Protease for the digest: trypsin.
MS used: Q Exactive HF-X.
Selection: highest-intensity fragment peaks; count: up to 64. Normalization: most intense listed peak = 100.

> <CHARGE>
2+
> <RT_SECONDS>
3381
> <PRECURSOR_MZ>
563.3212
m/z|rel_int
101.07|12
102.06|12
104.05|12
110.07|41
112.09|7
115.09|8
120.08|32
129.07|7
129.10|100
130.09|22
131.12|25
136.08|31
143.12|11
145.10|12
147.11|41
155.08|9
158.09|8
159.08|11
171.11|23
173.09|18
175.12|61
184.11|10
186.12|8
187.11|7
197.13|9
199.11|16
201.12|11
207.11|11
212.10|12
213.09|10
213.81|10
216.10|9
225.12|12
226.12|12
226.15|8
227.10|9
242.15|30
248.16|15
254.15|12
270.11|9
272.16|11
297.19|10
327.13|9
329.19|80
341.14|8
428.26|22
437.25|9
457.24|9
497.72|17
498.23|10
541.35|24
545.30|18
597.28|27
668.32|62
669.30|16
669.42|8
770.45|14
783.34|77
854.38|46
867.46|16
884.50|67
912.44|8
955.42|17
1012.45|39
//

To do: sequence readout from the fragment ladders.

The uncharged mass of the precursor at m/z 563.3212 (2+) is 1124.628 Da.

y ions in order from the C-terminus, measured from water plus a proton (19.018):
y1 175.12: +156.10 = R
y3 329.19: +154.07 = maybe G + P; order not shown
y4 428.26: +99.07 = V
y5 541.35: +113.09 = L/I
y7 770.45: +229.10 = maybe Q + T; order not shown
y8 884.50: +114.05 = N
MH+ - last y ion: 241.14 = maybe L/I + Q; order not shown

The b series goes from the N-terminus, and its starting value is a proton (1.007):
b2 242.15: +241.14 = maybe L/I + Q; order not shown
b4 457.24: +215.09 = maybe N + T, or Q + S; order not shown

From b 457.24, y 770.45 and the neutral mass: 101.05 = T
From b 457.24, y 541.35 and the neutral mass: 128.05 = Q

That gives (241.14 Da)NTQLV(154.07 Da)R; these steps do not settle the rest. Read L as L or I.

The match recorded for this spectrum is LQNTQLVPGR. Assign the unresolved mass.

LQ accounts for the 241.14 gap (calc. 241.143).
PG accounts for the 154.07 gap (calc. 154.074).
Calculated mass 1124.630 Da; observed 1124.628 Da.

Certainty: 99%
Annotated peaks:
101.07 → imm. Q
112.09 → imm. R-NH3
158.09 → y1-NH3
175.12 → y1
225.12 → b2-NH3
242.15 → b2
254.15 → internal VPG
329.19 → y3
428.26 → y4
457.24 → b4
541.35 → y5
770.45 → y7
884.50 → y8
Looks chimeric with: LGTADAC[+57.0215]YVR/2 at m/z 563.27, with b2 171.11, b3 272.16, y3 437.25, y4 597.28, y5 668.32, y6 783.34, y7 854.38, y9 1012.45